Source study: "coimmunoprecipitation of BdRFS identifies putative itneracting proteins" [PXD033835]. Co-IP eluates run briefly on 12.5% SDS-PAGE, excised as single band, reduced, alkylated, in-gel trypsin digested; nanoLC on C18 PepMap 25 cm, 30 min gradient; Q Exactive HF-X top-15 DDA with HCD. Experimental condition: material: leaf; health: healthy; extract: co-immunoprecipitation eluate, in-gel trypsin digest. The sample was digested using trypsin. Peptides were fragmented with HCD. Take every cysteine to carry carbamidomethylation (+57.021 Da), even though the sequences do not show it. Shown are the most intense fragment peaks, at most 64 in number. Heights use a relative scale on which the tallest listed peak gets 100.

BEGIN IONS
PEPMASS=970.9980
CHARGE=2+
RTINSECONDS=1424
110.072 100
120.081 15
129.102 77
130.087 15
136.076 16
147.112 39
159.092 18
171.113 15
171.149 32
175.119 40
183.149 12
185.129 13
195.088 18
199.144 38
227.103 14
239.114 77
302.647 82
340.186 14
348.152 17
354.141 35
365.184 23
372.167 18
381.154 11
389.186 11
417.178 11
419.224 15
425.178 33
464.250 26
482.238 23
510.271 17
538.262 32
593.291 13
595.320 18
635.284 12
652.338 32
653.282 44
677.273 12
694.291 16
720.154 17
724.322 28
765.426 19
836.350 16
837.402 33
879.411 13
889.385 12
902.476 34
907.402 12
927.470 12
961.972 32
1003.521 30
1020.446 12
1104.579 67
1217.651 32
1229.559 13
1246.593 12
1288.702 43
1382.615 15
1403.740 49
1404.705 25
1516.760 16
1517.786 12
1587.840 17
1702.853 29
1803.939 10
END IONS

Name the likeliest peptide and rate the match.
- HTDALDAITTHLGIGSYR: 0.99

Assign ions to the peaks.
110.072 [imm. H], 136.076 [imm. Y], 171.113 [int. LG], 175.119 [y1+], 185.129 [int. AL], 239.114 [b2+], 354.141 [b3+], 425.178 [b4+], 482.238 [y4+], 538.262 [b5+], 595.320 [y5+], 635.284 [b6-H2O+], 652.338 [y6+], 653.282 [b6+], 724.322 [b7+], 765.426 [y7+], 837.402 [b8+], 902.476 [y8+], 961.972 [p-H2O++], 1003.521 [y9+], 1104.579 [y10+], 1217.651 [y11+], 1288.702 [y12+], 1403.740 [y13+], 1516.760 [b15+], 1587.840 [y15+], 1702.853 [y16+], 1803.939 [y17+]

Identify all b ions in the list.
b2, b3, b4, b5, b6, b7, b8 and b15.

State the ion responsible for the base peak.
Peak at m/z 110.072, assigned imm. H: the immonium ion of histidine.